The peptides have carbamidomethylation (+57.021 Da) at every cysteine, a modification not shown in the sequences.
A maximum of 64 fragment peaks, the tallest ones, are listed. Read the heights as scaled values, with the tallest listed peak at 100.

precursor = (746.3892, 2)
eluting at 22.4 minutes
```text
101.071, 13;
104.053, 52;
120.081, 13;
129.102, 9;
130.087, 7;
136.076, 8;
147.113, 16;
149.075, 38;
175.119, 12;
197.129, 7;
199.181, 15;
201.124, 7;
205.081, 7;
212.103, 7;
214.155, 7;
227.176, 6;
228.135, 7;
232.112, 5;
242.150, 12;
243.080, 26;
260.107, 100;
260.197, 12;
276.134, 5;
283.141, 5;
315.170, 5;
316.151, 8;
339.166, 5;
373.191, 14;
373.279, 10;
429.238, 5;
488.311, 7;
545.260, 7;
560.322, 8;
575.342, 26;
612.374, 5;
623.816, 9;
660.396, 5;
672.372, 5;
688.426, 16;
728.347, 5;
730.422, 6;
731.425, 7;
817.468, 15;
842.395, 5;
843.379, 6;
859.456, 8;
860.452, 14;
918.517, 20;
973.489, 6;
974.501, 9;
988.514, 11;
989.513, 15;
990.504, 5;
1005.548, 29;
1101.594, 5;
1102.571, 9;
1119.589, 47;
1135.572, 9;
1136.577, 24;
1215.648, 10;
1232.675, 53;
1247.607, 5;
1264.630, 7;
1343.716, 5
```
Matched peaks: 101.07 is imm Q | 104.05 is imm M | 129.10 is y1-H2O | 130.09 is y1-NH3 | 147.11 is y1 | 199.18 is int LI-CO | 201.12 is int IS | 214.16 is int QL-CO | 227.18 is int LI | 228.14 is int LN | 232.11 is a2 | 242.15 is int QL | 243.08 is b2-NH3 | 260.11 is b2 | 260.20 is y2 | 315.17 is int LNS | 316.15 is int ISD | 373.19 is b3 | 373.28 is y3 | 429.24 is int ISDL | 488.31 is y4 | 575.34 is y5 | 688.43 is y6 | 817.47 is y7 | 918.52 is y8 | 988.51 is y9-NH3 | 1005.55 is y9 | 1102.57 is y10-NH3 | 1119.59 is y10 | 1215.65 is y11-NH3 | 1232.68 is y11 | 1343.72 is y12-NH3
Peptide call: MQLNSTEISDLIK, near certain
Precursor error: -0.8 ppm
Explained intensity: 67%
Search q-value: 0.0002
Residues the ladder does not order: M1-Q2

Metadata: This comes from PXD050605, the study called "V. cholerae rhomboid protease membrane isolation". The analysed material came from Vibrio cholerae O1 biovar El Tor str. N16961. Experimental condition: strain: N16961; material: membrane fraction; fraction: gel band 10. Digest: trypsin. Which instrument? Orbitrap Fusion Lumos.